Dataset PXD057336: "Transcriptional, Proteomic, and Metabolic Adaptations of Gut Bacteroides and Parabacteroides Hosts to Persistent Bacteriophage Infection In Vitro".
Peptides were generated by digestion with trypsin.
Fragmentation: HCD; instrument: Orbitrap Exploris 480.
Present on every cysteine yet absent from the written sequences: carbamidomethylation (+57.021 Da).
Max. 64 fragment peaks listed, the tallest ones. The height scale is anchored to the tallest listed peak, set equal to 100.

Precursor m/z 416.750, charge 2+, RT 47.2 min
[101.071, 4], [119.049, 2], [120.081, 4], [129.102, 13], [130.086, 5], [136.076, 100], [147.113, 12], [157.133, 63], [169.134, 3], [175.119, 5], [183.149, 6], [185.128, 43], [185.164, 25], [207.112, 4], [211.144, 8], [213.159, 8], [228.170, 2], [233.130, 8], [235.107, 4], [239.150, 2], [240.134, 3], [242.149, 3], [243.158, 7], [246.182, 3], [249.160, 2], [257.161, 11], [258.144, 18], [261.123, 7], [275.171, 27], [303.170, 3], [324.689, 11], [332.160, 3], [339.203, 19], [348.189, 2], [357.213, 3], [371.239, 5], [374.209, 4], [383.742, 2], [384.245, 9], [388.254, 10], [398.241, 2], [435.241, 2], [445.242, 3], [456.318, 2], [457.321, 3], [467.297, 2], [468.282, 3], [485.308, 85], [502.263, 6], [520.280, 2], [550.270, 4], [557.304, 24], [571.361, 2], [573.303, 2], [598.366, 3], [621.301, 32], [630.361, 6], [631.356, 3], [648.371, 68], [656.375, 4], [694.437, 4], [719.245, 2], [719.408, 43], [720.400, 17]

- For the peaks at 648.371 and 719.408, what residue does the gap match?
  Delta = 71.037; match: alanine (A) (residue mass 71.037).

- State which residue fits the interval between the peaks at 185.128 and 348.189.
  A residue mass of 163.063, that of tyrosine (Y), matches the observed gap of 163.061.

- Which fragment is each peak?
  101.071 imm. Q | 129.102 y1-H2O | 130.086 y1-NH3 | 136.076 imm. Y | 147.113 y1 | 157.133 a2 | 183.149 internal-PI-CO | 185.128 b2 | 207.112 internal-AY-CO | 211.144 internal-PI | 233.130 internal-YP-CO | 235.107 internal-AY | 242.149 internal-IQ | 243.158 y4++ | 257.161 y2-H2O | 258.144 y2-NH3 | 261.123 internal-YP | 275.171 y2 | 324.689 y5++ | 332.160 internal-AYP | 339.203 internal-PIQ | 348.189 b3 | 374.209 internal-YPI | 388.254 y3 | 445.242 b4 | 467.297 y4-H2O | 468.282 y4-NH3 | 485.308 y4 | 502.263 internal-YPIQ | 648.371 y5 | 719.408 y6

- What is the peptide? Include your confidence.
  * LAYPIQK (prob. 0.99)

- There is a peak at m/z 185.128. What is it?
  The peak at m/z 185.128 is b2: the first 2 residues (LA), charge 1+.

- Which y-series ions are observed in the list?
  y1, y2, y3, y4, y5 and y6.

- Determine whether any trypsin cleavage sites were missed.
  Missed sites: 0.